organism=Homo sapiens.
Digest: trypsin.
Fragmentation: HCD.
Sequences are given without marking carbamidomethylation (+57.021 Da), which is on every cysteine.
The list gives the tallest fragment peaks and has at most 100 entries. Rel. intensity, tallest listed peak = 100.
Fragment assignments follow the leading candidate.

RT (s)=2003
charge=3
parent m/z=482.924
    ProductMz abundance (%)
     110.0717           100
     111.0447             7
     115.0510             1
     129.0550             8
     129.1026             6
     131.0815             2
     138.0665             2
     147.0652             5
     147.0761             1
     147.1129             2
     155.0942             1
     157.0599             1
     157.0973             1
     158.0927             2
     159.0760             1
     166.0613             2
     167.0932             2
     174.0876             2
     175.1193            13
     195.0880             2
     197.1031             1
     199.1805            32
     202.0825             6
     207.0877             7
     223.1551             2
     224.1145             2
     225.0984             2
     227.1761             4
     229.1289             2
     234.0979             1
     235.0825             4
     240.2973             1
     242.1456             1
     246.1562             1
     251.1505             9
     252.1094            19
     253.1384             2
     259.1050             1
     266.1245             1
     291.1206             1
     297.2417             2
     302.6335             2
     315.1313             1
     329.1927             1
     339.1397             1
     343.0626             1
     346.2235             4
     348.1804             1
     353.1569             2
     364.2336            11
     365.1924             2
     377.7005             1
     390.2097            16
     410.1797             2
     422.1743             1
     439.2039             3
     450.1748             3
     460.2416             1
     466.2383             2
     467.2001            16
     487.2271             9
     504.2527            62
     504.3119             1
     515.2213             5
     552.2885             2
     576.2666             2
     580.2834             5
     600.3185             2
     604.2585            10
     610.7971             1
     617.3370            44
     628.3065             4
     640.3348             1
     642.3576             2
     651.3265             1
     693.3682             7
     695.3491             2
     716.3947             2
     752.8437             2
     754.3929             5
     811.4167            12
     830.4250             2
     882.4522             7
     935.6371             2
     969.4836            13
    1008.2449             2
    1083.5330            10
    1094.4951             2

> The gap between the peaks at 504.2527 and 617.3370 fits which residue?
The two peaks differ by 113.0843; this matches leucine or isoleucine (L/I), residue mass 113.0841.

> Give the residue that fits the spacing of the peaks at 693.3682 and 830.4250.
The two peaks differ by 137.0568; this matches histidine (H), residue mass 137.0589.

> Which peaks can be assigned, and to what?
mz,ion
175.1193,y1
246.1562,y2
390.2097,y4
504.2527,y5
617.3370,y6
754.3929,y7
377.7005,y7++
811.4167,y8
882.4522,y9
969.4836,y10
1083.5330,y11
610.7971,y12++
227.1761,b2
364.2336,b3
693.3682,b7
830.4250,b8
158.0927,y1-NH3
229.1289,y2-NH3
487.2271,y5-NH3
600.3185,y6-NH3
346.2235,b3-H2O
628.3065,b13-NH3++
199.1805,a2
131.0815,int(SA-CO)
159.0760,int(SA)
167.0932,int(GH-CO)
174.0876,int(NS-CO)
195.0880,int(GH)
202.0825,int(NS)
223.1551,int(IH-CO)
224.1145,int(HN-CO)
251.1505,int(IH)
252.1094,int(HN)
259.1050,int(NGS)
266.1245,int(AGH)
339.1397,int(HNS)
353.1569,int(SAGH)
365.1924,int(IHN)
410.1797,int(HNSA)
110.0717,imm H

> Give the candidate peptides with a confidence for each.
LIHNSAGHLNGSAR
Probability: 99%

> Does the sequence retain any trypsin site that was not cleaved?
None were missed.